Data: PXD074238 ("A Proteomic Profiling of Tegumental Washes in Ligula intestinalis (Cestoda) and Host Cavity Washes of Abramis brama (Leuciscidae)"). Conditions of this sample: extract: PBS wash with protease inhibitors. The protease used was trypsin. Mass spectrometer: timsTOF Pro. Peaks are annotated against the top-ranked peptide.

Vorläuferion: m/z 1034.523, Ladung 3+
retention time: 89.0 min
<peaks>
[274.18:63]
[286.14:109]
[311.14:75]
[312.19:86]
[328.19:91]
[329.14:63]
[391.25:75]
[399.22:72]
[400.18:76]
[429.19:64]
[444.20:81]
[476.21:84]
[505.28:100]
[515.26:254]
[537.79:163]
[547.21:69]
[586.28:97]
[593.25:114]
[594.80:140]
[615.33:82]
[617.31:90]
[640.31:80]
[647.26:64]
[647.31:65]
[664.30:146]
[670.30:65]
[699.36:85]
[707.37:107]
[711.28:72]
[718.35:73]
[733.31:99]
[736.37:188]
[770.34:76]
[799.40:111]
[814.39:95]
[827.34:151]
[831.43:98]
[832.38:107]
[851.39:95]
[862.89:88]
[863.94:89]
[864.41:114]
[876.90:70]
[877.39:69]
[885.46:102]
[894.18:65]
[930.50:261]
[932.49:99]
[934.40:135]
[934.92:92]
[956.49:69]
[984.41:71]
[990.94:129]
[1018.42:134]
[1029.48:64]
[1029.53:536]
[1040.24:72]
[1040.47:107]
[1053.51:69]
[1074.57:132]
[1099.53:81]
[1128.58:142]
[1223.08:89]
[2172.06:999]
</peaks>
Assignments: 274.18 is y2 +VR, 736.37 is y6, 864.41 is y7 +Q, 1074.57 is y9 +PI, 537.79 is y9++, 594.80 is y10++ +N, 2172.06 is y20, 476.21 is b5, 718.35 is b7 +LE, 930.50 is b9 +VI, 617.31 is y5-H2O, 799.40 is b8-H2O
Best hit: AFADALEVIPMALAENSGLNPIQTMTEVR
Probability: 90%
Runners-up: none
Theoretical neutral mass: 3100.5573 Da
Intensity explained: 31%
Cleavages seen: 8 of 28
Measured neutral mass: 3100.547 Da
Residues whose order the peaks leave open: A1-A5, L6-E7, V8-I9, P10-L19, P21-I22, T24-E27, V28-R29